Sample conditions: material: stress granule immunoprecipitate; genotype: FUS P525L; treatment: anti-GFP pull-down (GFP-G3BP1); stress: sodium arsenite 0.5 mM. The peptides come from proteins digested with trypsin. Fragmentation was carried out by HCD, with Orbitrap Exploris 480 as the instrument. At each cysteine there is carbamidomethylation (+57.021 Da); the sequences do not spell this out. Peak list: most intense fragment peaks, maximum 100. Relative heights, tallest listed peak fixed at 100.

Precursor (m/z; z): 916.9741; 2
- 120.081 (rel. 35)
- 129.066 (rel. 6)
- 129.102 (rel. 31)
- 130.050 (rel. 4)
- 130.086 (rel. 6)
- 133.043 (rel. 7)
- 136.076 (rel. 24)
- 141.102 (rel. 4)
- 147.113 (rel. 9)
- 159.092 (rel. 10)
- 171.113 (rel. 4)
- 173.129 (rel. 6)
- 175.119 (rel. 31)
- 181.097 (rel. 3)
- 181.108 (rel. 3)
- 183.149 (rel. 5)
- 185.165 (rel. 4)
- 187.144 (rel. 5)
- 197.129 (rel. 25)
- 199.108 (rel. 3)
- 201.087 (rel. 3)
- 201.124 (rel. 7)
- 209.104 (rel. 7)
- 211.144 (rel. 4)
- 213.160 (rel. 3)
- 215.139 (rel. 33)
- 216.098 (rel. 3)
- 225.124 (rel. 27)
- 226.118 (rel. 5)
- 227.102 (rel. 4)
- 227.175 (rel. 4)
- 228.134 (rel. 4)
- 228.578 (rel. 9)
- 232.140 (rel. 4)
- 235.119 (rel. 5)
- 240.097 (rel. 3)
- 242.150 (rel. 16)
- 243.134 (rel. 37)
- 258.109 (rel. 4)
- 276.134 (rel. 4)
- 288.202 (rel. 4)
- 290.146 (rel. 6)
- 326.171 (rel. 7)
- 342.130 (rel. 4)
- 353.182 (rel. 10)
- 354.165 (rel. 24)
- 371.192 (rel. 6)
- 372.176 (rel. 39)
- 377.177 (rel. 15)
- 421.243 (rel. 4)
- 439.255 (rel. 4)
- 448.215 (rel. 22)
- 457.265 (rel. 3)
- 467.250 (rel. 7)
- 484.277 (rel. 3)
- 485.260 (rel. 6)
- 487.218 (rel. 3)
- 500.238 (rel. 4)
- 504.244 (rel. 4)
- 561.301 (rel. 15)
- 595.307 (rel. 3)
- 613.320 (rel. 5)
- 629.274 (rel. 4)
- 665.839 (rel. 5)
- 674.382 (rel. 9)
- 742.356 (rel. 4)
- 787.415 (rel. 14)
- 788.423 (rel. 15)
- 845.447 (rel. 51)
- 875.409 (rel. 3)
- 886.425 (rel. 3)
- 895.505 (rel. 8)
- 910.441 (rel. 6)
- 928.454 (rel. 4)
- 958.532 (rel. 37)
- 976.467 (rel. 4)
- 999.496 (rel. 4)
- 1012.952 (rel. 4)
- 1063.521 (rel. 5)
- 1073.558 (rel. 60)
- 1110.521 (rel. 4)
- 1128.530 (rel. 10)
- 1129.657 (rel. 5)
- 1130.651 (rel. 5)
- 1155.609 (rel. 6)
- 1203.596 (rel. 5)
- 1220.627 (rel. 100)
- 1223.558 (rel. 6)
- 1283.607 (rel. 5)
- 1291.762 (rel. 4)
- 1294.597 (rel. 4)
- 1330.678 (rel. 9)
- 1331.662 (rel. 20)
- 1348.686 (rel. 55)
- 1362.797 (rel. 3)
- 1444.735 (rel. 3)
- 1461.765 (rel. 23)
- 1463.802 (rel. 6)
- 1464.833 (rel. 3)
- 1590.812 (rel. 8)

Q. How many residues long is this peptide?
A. Residues: 16.

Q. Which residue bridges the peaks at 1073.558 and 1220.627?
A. A difference of 147.069 is observed; it matches phenylalanine (F), residue mass 147.068.

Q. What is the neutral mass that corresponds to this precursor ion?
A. (m/z − 1.00728) × 2 = 1831.934 Da.

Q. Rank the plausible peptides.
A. ELELQFDLGNLLASDR
Match confidence: 99%

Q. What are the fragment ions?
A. imm F 120.081; int LG 171.113; y1 175.119; a2 215.139; b2-H2O 225.124; int LL 227.175; int NL 228.134; int LQ 242.150; b2 243.134; int QF 276.134; y2 290.146; int ELQ-H2O 353.182; b3-H2O 354.165; int ELQ 371.192; b3 372.176; y3 377.177; y4 448.215; a4 457.265; b4-H2O 467.250; int LELQ 484.277; b4 485.260; int LQFD 504.244; y5 561.301; b5-H2O 595.307; b5 613.320; y12-H2O²⁺ 665.839; y6 674.382; y7 788.423; y8 845.447; b7 875.409; y9 958.532; y10 1073.558; y11-NH3 1203.596; y11 1220.627; y12-H2O 1330.678; y12-NH3 1331.662; y12 1348.686; y13-NH3 1444.735; y13 1461.765; y14 1590.812